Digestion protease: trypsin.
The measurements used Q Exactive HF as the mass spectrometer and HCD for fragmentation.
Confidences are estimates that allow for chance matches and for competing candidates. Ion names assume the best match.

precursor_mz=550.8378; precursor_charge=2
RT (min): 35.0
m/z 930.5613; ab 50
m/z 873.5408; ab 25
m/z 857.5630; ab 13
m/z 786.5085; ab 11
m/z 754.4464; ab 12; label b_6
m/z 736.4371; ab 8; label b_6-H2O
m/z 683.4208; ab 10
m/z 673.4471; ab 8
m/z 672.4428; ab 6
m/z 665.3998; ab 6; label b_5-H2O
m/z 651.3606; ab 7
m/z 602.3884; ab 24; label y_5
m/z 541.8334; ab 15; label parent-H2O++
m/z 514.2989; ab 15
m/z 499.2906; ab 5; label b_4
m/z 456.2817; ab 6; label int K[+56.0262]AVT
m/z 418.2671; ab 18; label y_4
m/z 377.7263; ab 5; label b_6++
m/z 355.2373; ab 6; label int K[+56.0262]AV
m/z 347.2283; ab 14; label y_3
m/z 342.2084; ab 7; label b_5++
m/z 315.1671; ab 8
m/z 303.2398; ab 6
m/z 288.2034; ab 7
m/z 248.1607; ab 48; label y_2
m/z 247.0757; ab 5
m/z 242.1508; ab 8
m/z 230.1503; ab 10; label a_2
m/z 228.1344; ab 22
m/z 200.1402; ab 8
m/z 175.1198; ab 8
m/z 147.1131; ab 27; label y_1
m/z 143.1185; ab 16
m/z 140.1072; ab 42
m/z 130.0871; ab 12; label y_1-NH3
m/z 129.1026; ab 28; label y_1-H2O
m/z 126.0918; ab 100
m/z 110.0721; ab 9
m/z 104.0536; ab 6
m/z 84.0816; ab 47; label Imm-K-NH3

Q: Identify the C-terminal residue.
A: Lysine, i.e. K.

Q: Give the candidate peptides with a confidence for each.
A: EKLQK[+56.0262]AVTK
Estimated confidence: 90%

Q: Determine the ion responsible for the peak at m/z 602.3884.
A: m/z 602.3884: y_5, the last 5 residues (KAVTK), charge 1+.

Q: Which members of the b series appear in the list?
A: b4, b5 and b6.

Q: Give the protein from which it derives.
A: E3 ubiquitin-protein ligase TRIM38 (TRIM38, O00635), residues 138 to 146.

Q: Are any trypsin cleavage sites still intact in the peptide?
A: Yes; the enzyme missed 1, after K2.